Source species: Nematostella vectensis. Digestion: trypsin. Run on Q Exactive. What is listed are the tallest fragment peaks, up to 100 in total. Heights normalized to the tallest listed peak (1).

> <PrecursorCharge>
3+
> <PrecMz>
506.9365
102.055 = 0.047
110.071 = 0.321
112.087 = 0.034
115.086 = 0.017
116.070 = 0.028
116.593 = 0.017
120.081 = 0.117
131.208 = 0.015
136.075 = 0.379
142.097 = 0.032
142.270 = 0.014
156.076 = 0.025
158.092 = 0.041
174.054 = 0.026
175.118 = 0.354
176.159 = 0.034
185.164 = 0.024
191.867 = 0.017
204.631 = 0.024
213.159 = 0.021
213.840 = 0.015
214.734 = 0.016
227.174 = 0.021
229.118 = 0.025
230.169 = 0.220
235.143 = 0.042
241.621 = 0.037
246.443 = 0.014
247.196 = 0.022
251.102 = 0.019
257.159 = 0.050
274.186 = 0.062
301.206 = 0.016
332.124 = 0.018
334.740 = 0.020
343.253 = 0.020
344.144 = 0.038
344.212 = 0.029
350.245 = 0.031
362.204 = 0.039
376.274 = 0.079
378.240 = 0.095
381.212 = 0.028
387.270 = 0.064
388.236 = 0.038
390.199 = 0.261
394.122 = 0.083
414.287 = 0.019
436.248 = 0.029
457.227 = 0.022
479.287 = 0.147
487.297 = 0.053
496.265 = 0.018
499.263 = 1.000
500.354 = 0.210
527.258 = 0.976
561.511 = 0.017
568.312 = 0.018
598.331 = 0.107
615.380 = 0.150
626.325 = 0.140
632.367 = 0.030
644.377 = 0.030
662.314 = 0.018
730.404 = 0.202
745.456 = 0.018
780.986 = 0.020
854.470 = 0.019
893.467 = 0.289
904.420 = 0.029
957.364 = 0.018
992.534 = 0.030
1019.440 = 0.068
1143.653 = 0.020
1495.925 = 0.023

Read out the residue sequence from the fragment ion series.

The 3+ precursor at m/z 506.9365 corresponds to a neutral mass of 1517.788 Da.

y ladder from the C-terminus, baseline water + proton = 19.018:
y1 175.118: +156.100 = R
y2 274.186: +99.068 = V
y3 387.270: +113.084 = L/I
y4 500.354: +113.084 = L/I
y5 615.380: +115.026 = D
y6 730.404: +115.024 = D
y7 893.467: +163.063 = Y
y8 992.534: +99.067 = V
From the final y ion to the full peptide (MH+): 526.26 = a gap consistent with C(+57.02) + H, after taking off the terminal +229.16

b-ion series, N-terminus onward, starting at 1.007 (a proton):
b1 390.199: +389.192 = C(+57.02) with the terminal +229.16
b2 527.258: +137.059 = H
b3 626.325: +99.067 = V
b5 904.420: +278.095 = a gap consistent with D + Y, or F + M, or M + M(+15.99)
b6 1019.440: +115.020 = D

Result: (tmt)-C(cam)HVYDDLIVR, 1517.786 Da (calculated). Telling L from I takes more than these masses.

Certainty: 99%
Ion assignments: y1 (175.118), y2 (274.186), y3 (387.270), y4 (500.354), y5 (615.380), y6 (730.404), y7 (893.467), y8 (992.534), b1 (390.199), b2 (527.258), b3 (626.325), b5 (904.420), b6 (1019.440), y1-NH3 (158.092), y2-NH3 (257.159), a1 (362.204), a2 (499.263), a3 (598.331), internal IV-CO (185.164), internal IV (213.159), internal LI (227.174), internal DL (229.118), internal DDL (344.144), internal YDD (394.122), internal DDLI (457.227), immonium H (110.071), immonium R-NH3 (112.087), immonium Y (136.075), tag ion (230.169)